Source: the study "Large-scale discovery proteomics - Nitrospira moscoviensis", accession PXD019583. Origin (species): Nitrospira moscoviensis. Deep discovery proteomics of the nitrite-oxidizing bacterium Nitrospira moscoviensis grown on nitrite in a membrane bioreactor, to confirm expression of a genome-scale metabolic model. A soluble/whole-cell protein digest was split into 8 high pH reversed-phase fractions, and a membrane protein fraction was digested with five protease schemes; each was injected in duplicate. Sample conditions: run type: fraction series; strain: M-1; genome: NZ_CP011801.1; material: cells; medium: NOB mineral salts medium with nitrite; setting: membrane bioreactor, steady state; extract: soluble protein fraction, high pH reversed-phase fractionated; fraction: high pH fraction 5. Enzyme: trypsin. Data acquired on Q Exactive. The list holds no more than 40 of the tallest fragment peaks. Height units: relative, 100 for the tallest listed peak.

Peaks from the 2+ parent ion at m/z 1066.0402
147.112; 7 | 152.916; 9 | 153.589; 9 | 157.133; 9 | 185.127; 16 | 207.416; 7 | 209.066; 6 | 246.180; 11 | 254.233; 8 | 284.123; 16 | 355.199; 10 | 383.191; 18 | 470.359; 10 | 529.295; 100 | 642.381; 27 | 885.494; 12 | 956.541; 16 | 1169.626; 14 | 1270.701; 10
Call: AIETNSGSTTGGVAGSVLPGEVK (confidence 0.90)
Bond coverage: 8 of 22 | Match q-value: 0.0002 | Source protein: Uncharacterized protein (NITMOv2_1768, A0A0K2GB67) | Protein positions: 177-199 | Protein's organism: Nitrospira moscoviensis | Measured neutral mass: 2130.066 Da | Order not fixed by the main ion series: A1-I2, E3-T9, T10-V13, G15-V17, P19-E21
Peak identities: {"y1": 147.11, "a2": 157.13, "b2": 185.13, "y2": 246.18, "int PGE": 284.12, "int PGEV": 383.19, "y5": 529.30, "y6": 642.38, "y9": 885.49, "y10": 956.54, "y14": 1270.70}